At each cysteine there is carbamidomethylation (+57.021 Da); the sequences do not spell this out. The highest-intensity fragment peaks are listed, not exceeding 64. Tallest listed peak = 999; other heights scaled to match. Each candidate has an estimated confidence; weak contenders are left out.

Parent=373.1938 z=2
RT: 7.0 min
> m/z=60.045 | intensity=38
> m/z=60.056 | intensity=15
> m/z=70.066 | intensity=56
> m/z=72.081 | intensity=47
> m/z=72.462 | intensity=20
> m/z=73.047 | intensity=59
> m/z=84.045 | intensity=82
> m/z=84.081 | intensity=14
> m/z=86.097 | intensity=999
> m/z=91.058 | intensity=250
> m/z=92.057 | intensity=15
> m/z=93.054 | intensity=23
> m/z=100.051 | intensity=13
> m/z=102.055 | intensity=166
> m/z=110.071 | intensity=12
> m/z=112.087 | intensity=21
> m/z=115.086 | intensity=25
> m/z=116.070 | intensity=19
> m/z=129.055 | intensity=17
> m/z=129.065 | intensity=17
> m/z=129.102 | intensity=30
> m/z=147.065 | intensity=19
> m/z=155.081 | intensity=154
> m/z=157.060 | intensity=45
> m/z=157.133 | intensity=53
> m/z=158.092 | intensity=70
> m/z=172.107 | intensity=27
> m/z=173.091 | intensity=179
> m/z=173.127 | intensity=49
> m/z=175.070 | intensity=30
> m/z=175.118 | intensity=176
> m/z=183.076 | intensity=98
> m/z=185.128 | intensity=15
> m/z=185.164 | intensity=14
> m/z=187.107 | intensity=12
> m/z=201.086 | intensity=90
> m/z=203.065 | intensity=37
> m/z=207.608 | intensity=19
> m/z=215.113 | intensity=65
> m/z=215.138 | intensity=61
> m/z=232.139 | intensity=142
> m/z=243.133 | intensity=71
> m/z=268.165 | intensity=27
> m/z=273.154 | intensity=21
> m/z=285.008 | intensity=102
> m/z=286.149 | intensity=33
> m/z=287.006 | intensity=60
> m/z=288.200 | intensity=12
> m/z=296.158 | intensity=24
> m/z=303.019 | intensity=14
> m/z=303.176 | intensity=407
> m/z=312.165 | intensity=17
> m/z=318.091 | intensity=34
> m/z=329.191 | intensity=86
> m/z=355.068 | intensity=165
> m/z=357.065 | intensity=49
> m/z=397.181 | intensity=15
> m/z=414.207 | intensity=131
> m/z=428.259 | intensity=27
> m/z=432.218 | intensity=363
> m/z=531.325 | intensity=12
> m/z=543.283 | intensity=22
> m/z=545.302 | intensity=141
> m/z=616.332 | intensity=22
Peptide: EALEAGR
Confidence: confident
Theoretical neutral mass: 744.3766 Da; Matched intensity: 67%; Organism: Nitrospira moscoviensis; Measured neutral mass: 744.373 Da; Stretches of unproven order: none
What each peak is:
ion	m/z
immonium E-H2O	84.045
immonium L/I	86.097
a1	102.055
immonium R-NH3	112.087
AG internal	129.065
AL-CO internal	157.133
y1-NH3	158.092
a2	173.091
y1	175.118
b2-H2O	183.076
AL internal	185.128
b2	201.086
y4-H2O 2+	207.608
y2-NH3	215.113
LE-CO internal	215.138
y2	232.139
LE internal	243.133
y5 2+	273.154
y3-NH3	286.149
b3-H2O	296.158
y3	303.176
y4-H2O	414.207
y4	432.218
y5	545.302
y6	616.332

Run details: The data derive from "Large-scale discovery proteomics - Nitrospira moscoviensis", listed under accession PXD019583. The sample under study is from Nitrospira moscoviensis. Sample details: run type: fraction series; strain: M-1; genome: NZ_CP011801.1; material: cells; medium: NOB mineral salts medium with nitrite; setting: membrane bioreactor, steady state; extract: soluble protein fraction, high pH reversed-phase fractionated; fraction: high pH fraction 8. Digest: trypsin. Spectra from Q Exactive.